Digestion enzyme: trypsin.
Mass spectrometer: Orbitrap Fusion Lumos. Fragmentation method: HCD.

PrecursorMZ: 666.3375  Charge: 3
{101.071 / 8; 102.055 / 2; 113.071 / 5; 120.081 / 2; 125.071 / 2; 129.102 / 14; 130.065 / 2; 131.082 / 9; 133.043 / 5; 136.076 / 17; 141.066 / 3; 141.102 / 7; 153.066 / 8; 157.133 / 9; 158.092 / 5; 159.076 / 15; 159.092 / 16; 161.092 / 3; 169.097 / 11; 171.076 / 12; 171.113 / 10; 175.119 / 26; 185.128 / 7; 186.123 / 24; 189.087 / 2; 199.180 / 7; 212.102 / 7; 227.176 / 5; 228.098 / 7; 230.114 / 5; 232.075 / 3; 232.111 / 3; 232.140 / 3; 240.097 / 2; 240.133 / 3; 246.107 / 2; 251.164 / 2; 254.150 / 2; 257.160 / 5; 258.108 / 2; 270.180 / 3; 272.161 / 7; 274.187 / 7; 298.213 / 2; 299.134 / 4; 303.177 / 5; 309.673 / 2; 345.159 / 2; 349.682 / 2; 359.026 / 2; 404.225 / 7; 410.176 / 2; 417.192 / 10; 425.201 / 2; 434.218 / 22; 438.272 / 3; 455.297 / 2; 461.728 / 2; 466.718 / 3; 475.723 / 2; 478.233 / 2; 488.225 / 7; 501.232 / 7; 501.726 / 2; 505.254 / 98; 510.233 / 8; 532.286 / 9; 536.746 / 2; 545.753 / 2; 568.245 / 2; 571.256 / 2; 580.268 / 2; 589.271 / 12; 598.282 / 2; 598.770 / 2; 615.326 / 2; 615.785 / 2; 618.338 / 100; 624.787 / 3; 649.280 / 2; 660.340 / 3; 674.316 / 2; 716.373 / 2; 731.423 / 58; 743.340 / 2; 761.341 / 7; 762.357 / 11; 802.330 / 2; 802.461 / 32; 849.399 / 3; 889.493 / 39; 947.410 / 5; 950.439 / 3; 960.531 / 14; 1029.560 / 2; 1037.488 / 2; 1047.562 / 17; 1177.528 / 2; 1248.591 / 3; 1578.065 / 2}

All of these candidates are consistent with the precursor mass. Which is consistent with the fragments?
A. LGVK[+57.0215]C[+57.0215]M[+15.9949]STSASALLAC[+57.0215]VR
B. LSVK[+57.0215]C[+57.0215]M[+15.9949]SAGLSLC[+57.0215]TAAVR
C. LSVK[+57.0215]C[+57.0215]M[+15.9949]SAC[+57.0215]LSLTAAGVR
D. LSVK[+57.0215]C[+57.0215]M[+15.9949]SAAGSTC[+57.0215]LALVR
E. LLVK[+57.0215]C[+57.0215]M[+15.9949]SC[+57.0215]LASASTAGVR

Pick A, LGVK[+57.0215]C[+57.0215]M[+15.9949]STSASALLAC[+57.0215]VR. How many b and y ions does each candidate match? 21 for A, 6 for B, 6 for C, 7 for D and 3 for E.

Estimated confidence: 0.90
Assigned peaks: 175.119 y1, 274.187 y2, 434.218 y3, 505.254 y4, 618.338 y5, 309.673 y5^2, 731.423 y6, 802.461 y7, 889.493 y8, 960.531 y9, 1047.562 y10, 171.113 b2, 270.180 b3, 455.297 b4, 615.326 b5, 762.357 b6, 849.399 b7, 425.201 b7^2, 950.439 b8, 475.723 b8^2, 598.282 b11^2, 158.092 y1-17, 257.160 y2-17, 417.192 y3-17, 488.225 y4-17, 1029.560 y10-18, 438.272 b4-17, 466.718 b8-18^2, 510.233 b9-18^2, 545.753 b10-18^2, 1177.528 b11-18, 589.271 b11-18^2, 624.787 b12-18^2, 660.340 p-18^3, 131.082 int(SA-28), 141.066 int(SA-18), 157.133 int(AL-28), 159.076 int(SA), 161.092 int(ST-28), 171.076 int(ST-18), 185.128 int(AL), 189.087 int(ST), 199.180 int(LL-28), 212.102 int(ASA-18), 227.176 int(LL), 228.098 int(SAS-18), 230.114 int(ASA), 232.075 int(AC[+57.0215]), 246.107 int(SAS), 254.150 int(SAL-18), 272.161 int(SAL), 298.213 int(ALL), 345.159 int(LAC[+57.0215]), 133.043 imm. C(cam)